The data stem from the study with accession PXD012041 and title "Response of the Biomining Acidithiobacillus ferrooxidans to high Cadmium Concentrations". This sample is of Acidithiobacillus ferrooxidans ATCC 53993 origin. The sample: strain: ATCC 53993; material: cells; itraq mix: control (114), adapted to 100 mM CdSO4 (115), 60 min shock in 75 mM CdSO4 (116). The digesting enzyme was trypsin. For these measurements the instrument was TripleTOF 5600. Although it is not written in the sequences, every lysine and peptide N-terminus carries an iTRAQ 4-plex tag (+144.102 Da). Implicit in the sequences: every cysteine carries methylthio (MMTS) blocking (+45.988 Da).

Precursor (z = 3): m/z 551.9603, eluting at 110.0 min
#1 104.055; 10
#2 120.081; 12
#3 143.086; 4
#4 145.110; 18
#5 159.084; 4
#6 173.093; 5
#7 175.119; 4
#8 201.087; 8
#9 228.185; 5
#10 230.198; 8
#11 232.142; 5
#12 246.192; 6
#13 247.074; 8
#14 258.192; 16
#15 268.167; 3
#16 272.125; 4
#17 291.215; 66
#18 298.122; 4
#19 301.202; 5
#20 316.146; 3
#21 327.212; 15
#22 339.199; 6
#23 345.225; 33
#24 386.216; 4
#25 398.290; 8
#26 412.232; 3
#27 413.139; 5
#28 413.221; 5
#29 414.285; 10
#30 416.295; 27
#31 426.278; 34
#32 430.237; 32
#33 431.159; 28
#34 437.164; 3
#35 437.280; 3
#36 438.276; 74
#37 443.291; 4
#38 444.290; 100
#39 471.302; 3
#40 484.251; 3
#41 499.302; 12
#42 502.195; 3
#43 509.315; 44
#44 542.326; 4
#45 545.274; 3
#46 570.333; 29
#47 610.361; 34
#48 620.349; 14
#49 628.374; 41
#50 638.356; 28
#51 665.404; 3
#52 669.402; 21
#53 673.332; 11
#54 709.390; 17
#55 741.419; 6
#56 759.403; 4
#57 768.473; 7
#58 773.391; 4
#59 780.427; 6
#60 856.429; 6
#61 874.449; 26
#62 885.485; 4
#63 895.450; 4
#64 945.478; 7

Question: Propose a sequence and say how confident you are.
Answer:
#1 ISVPSMDAAEAFK: 99%

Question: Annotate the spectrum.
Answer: b3 (444.29), y2 (438.28), y1 (291.22), y3 (509.32), b5 (628.37), b5-H2O (610.36), b3-H2O (426.28), b2 (345.23), y4 (638.36), internal PSMD (431.16), a3 (416.30), b7 (874.45), cleaved tag (145.11), y5 (709.39), b1 (258.19), b2-H2O (327.21), y4-H2O (620.35), Imm-F (120.08), Imm-M (104.06), internal AE (201.09), a1 (230.20), internal MD (247.07), b8 (945.48), b6-H2O (741.42), b7-H2O (856.43), y6 (780.43), y7 (895.45), b6 (759.40), internal PSMDA (502.20)

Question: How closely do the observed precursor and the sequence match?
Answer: The deviation from the calculated m/z of 551.9635 is -5.8 ppm.

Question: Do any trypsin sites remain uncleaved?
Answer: No, none.

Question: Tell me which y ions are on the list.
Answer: y1, y2, y3, y4, y5, y6 and y7.